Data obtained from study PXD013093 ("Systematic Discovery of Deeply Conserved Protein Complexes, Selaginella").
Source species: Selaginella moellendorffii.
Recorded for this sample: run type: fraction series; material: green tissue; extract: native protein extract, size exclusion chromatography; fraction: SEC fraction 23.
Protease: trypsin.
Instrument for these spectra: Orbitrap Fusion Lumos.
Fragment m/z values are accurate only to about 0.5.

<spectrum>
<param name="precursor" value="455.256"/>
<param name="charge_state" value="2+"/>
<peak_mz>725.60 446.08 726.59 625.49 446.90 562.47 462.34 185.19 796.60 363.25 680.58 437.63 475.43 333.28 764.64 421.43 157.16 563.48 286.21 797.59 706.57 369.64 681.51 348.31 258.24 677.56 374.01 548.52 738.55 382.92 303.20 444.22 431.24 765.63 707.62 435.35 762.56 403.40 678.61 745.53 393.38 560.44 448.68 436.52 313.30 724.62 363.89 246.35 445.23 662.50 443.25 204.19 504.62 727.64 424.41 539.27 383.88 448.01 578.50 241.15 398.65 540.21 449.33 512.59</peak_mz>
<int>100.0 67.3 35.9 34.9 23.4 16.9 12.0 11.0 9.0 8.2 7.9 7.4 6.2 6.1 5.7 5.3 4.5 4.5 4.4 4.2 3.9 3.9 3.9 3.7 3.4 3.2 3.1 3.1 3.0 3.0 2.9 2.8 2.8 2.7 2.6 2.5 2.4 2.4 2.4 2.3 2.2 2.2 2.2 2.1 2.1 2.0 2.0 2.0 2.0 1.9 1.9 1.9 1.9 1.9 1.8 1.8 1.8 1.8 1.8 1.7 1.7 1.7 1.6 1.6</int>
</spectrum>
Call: LAYSSAIGK 95%
Modifications: none | Calculated mass: 908.4967 Da | Matched intensity: 58% | Backbone bonds with an ion: 5 of 8 | Protein match: glycerophosphodiester phosphodiesterase (SELMODRAFT_100702, D8RRS4) | Protein positions: 344-352 | Protein's organism: Selaginella moellendorffii | Precursor neutral mass: 908.497 Da | Stretches of unproven order: S5-I7, G8-K9
Ions assigned:
y5+	475.43
y6+	562.47
y7+	725.60
y7++	363.25
y8+	796.60
b2+	185.19
b3+	348.31
b4+	435.35
b7+	706.57
b8-H2O+	745.53
a2+	157.16
precursor-H2O++	446.08
y6+ M+1	563.48
y7+ M+1	726.59
y8+ M+1	797.59